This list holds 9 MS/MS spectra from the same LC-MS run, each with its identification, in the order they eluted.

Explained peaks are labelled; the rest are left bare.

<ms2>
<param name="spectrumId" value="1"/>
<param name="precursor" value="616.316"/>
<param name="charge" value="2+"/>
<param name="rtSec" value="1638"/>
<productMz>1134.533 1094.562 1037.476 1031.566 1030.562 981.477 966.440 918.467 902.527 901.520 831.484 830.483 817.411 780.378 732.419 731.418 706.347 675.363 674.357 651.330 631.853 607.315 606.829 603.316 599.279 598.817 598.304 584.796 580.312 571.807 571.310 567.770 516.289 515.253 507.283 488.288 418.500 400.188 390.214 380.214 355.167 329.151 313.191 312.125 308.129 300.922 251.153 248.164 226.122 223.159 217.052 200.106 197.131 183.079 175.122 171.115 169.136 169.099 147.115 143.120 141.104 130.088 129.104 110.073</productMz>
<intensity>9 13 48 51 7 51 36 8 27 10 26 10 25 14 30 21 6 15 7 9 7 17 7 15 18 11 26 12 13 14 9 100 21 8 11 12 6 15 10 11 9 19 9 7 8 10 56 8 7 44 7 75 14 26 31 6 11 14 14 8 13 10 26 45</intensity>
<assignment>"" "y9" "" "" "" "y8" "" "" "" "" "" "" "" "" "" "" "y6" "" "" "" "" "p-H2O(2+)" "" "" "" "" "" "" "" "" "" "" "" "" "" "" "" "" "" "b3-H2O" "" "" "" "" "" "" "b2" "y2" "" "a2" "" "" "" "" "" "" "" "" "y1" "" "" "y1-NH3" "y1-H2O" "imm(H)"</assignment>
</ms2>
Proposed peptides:
  HLFQNNETTK 99%
Modified residues: none | From protein: 2-dehydropantoate 2-reductase N-terminal domain-containing protein (RAK27_03895, A0AAW9JQE2) | Species: Carnobacterium maltaromaticum | Precursor neutral mass: 1230.617 Da
Apparently also in the isolation window: VPAGEEYQNAR [z=2] - y1 175.12, b2 197.13, y5 651.33, y6 780.38, y8 966.44, y9 1037.48, y10 1134.53

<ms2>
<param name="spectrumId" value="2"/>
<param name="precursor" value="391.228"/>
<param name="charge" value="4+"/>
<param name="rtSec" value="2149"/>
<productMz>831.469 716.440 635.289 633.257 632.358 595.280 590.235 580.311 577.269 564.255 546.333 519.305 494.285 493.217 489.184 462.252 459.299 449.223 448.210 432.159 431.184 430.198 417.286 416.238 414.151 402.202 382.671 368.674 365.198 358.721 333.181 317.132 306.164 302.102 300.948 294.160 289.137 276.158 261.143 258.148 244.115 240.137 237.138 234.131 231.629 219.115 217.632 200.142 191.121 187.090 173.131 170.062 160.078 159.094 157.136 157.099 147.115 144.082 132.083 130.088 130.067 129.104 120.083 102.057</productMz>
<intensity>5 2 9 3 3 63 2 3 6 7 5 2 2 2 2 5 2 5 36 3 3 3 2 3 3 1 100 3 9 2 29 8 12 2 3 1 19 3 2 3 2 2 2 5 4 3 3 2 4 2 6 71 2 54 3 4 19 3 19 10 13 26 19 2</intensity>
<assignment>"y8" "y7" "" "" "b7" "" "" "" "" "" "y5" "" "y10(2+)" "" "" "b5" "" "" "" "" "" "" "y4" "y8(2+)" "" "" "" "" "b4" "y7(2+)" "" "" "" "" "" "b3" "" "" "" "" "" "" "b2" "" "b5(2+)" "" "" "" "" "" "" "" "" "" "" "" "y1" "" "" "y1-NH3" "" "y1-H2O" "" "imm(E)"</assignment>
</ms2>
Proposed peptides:
  VHGAPLGVDGIEAAKK 90%
Modified residues: none | From protein: Transketolase (tkt, A0AAW9JZU0) | Species: Carnobacterium maltaromaticum | Precursor neutral mass: 1560.883 Da

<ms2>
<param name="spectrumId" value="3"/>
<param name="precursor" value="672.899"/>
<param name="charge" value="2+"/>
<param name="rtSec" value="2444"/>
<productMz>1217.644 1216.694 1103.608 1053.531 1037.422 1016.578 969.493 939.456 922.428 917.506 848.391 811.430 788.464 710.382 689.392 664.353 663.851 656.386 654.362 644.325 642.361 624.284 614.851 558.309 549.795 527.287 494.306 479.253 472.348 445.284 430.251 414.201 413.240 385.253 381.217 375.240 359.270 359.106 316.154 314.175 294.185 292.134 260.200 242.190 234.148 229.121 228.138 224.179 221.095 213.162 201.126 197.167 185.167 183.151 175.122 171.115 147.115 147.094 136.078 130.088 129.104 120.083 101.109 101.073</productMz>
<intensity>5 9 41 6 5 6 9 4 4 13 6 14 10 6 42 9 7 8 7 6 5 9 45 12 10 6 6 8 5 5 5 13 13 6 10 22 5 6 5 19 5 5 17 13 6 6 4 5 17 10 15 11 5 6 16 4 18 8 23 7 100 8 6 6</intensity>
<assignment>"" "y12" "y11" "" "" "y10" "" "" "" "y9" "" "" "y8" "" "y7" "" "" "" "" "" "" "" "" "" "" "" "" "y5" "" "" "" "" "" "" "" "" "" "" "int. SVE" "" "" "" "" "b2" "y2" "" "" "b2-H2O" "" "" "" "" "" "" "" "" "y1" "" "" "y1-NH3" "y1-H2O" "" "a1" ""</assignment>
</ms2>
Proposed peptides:
  KISVEVPIGSTSK 99%
Modified residues: none | From protein: Endolytic murein transglycosylase (mltG, A0AAW9K061) | Species: Carnobacterium maltaromaticum | Precursor neutral mass: 1343.783 Da
Apparently also in the isolation window: YGANQTTDISFK [z=2] - b2 221.10, b3 292.13, y2 294.19, y3 381.22, y4 494.31, y6 710.38, y7 811.43, y9 1053.53

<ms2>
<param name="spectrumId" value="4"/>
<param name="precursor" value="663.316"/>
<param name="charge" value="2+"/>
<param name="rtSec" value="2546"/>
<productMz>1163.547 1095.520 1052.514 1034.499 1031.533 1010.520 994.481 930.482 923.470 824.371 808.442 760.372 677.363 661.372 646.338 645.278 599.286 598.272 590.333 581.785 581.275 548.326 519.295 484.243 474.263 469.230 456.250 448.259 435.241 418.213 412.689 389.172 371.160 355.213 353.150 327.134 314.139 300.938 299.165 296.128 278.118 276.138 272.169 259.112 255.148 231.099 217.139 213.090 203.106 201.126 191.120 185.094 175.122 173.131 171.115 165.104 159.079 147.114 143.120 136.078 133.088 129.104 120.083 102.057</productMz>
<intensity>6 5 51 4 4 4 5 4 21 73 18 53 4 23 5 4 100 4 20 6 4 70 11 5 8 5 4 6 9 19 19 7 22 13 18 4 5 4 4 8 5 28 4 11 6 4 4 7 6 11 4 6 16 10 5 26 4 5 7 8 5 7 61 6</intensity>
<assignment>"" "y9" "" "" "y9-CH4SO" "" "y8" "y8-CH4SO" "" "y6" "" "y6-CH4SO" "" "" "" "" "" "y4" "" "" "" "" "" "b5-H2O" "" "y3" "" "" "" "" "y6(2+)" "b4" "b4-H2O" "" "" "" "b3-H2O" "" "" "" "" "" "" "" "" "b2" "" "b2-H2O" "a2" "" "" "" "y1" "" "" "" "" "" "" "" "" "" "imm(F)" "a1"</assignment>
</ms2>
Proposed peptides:
  ETTGLPEEFM[+15.9949]R 99%
Modified residues: oxidation on M10 | Precursor neutral mass: 1324.617 Da

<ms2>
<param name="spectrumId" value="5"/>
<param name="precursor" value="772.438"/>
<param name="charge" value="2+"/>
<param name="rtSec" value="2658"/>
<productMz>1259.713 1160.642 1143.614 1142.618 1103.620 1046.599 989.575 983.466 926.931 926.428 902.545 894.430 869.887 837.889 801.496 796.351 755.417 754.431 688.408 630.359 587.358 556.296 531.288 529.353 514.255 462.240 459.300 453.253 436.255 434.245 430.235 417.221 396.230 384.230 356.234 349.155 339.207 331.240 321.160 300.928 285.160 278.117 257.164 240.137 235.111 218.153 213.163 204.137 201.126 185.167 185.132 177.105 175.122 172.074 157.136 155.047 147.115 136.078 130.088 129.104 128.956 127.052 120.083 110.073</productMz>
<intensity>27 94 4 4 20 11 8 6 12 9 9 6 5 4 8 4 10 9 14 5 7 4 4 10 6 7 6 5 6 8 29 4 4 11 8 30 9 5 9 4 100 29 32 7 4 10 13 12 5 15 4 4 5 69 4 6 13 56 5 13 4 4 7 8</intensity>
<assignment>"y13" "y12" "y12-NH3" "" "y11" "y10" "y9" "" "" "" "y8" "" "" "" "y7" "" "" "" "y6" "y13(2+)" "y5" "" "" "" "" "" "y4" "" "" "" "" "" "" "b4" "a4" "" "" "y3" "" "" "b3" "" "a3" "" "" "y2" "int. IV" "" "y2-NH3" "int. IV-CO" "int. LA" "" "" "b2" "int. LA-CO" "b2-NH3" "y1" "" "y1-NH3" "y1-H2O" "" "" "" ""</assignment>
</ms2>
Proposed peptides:
  GNIVGGGSTLTQQLAK 99%
Modified residues: none | From protein: PBP1A family penicillin-binding protein (RAK27_15570, A0AAW9JZI9) | Species: Carnobacterium maltaromaticum | Precursor neutral mass: 1542.861 Da

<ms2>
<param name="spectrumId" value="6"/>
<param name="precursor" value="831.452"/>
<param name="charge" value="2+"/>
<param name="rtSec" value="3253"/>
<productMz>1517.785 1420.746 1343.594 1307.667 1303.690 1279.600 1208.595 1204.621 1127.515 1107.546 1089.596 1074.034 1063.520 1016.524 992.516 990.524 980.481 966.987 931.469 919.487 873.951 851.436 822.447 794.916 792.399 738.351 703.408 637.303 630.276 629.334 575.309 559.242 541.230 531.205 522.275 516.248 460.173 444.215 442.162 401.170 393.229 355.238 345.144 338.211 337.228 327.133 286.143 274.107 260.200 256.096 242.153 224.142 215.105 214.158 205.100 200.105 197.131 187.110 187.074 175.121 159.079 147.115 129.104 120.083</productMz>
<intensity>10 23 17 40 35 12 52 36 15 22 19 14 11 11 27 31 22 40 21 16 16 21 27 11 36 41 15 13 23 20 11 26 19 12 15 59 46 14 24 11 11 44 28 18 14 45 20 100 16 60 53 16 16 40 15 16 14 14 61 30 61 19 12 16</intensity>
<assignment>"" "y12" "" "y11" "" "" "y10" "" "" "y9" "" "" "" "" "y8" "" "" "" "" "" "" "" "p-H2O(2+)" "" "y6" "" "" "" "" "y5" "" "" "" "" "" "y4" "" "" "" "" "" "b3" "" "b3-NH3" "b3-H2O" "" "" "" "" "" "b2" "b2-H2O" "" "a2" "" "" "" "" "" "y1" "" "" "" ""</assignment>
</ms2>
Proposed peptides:
  QLIVTDSIYLPEDR 99%
Modified residues: none | From protein: Ribose-phosphate pyrophosphokinase (prs, A0AAW9JZW1) | Species: Carnobacterium maltaromaticum | Precursor neutral mass: 1660.889 Da
Apparently also in the isolation window: DASADVADSAADVVDVATDKGEEIK [z=3] - y1 147.12, b2 187.07, y2 260.20, b3 274.11, b4 345.14, b5 460.17, b6 559.24, y5 575.31, y6 703.41, y8 919.49, y9 990.52, y10 1089.60, y11 1204.62, y12 1303.69, y14 1517.79

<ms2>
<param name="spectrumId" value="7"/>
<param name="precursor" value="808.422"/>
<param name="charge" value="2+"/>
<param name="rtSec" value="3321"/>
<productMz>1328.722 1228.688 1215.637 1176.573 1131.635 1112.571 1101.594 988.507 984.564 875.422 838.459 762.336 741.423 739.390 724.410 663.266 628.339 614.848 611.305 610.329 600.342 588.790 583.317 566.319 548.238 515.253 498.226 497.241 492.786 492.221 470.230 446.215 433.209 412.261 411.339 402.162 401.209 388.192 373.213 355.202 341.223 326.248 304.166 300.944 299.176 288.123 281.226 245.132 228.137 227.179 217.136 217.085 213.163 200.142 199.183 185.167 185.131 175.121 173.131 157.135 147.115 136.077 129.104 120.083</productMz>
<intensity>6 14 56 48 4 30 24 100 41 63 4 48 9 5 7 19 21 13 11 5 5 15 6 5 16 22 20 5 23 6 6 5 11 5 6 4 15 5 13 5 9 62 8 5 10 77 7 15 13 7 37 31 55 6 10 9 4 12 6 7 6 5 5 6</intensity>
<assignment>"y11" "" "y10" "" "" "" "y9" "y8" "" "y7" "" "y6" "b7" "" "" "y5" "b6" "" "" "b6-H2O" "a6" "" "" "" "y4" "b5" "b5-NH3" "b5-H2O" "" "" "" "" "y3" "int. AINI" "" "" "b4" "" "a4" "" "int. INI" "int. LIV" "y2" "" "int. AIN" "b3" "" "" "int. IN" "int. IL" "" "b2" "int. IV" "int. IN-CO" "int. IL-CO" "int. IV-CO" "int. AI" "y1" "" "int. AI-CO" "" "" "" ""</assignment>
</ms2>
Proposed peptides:
  TDAINILIVDDEER 99%
Modified residues: none | From protein: Response regulator transcription factor (RAK27_17465, A0AAW9JV89) | Species: Carnobacterium maltaromaticum | Precursor neutral mass: 1614.829 Da

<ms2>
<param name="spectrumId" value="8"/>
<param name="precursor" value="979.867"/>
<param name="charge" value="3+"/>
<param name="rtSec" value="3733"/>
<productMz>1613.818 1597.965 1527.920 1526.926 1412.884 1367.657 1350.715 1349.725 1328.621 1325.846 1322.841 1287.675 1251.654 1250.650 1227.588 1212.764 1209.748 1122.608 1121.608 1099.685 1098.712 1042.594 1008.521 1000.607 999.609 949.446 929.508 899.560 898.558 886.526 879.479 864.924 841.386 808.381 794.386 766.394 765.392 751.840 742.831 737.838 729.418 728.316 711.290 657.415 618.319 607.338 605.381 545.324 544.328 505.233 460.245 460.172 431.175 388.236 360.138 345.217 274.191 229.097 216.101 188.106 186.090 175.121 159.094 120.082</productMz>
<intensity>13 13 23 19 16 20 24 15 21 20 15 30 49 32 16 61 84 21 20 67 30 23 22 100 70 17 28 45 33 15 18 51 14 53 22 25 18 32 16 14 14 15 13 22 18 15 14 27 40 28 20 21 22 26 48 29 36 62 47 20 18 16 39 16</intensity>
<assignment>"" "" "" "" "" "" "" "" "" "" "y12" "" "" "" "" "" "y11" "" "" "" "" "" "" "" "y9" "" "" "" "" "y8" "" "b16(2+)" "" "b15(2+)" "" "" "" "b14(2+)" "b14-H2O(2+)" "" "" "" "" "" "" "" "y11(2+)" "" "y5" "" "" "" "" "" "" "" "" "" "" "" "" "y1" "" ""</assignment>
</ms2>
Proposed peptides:
  LDGTIGEDHNPESHLLPLILQTALGQR 90%
Modified residues: none | From protein: UDP-glucose 4-epimerase (galE, A0AAW9JYL5) | Species: Carnobacterium maltaromaticum | Precursor neutral mass: 2936.579 Da
Apparently also in the isolation window: NNMANSLLVTGAILGVNVR [z=2] - b2 229.10, y2 274.19, b3 360.14, y3 388.24, b4 431.18, y6 657.42, y9 898.56

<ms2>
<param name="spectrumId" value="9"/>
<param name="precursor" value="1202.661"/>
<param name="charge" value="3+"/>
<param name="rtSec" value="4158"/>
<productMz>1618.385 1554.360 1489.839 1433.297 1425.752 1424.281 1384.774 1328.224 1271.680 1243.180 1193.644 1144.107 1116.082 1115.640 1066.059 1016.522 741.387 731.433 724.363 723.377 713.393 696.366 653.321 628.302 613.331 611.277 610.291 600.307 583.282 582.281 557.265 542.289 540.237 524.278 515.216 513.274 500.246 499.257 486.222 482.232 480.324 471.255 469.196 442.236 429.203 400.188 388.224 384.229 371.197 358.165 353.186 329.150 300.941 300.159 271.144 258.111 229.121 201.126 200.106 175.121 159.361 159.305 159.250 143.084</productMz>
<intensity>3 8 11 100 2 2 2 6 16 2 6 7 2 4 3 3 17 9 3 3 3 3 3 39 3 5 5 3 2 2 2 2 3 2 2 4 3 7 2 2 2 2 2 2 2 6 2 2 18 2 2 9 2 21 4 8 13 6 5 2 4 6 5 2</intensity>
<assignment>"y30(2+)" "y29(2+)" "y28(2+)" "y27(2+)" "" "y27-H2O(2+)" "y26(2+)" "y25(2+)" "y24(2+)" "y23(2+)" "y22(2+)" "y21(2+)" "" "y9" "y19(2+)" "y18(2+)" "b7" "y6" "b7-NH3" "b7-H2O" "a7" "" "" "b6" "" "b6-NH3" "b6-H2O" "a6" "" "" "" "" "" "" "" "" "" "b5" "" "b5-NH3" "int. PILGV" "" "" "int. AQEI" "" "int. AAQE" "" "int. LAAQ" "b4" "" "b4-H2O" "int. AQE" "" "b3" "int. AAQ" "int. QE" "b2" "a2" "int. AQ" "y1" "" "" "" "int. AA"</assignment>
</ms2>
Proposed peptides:
  DLAAQEIPILGVVGVVGSTEEGQIDRIDQMIALR 99%
Modified residues: none | From protein: Tyrosine decarboxylase (tdc, A0AAW9K3Z8) | Species: Carnobacterium maltaromaticum | Precursor neutral mass: 3604.961 Da

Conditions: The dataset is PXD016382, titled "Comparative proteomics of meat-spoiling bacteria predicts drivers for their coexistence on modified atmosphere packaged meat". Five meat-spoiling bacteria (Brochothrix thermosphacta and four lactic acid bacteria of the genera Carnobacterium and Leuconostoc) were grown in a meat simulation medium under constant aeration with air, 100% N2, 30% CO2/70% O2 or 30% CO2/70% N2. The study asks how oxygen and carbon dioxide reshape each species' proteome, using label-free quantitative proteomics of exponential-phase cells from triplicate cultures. Conditions of this sample: material: bacterial cells; medium: meat simulation medium; time: exponential growth phase. Digested with trypsin. Fragmentation by HCD; spectra measured on Q Exactive HF-X.